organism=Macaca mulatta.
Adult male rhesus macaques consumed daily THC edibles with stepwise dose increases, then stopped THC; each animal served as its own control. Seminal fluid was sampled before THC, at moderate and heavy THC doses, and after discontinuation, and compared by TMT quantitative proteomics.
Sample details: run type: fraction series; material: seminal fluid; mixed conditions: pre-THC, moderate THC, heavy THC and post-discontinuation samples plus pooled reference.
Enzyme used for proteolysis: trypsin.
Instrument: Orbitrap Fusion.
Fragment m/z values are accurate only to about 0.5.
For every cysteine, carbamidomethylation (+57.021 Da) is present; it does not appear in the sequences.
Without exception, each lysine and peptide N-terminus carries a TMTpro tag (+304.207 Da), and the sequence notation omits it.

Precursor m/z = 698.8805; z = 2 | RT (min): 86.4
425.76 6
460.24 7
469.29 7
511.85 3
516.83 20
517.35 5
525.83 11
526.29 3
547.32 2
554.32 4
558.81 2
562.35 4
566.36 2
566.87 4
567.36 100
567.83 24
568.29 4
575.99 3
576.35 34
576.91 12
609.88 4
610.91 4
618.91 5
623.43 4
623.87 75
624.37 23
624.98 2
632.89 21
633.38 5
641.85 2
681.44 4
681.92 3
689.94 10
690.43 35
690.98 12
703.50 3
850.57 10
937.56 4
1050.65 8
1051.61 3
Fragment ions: y4+ (460.24), b6++ (525.83), y5+ (547.32), b2+ (566.36), b7++ (576.35), b8++ (632.89), p-H2O++ (689.94), b3+ (703.50), b4+ (850.57), b5+ (937.56), b6+ (1050.65), b6+ isotope (1051.61)
Plausible peptides:
#1 FNHFSLTLN (confidence 99%)
Mods: only the fixed ones
Theoretical neutral mass: 1395.7471 Da
Mass error: -0.5 ppm
Intensity explained: 24%
Protein: Glucose-6-phosphate isomerase (GPI, A0A1D5Q5F5)
Location: 79-87
Organism: Macaca mulatta
Cleavage: one end was not made by the enzyme
Residues the ladder does not order: F1-N2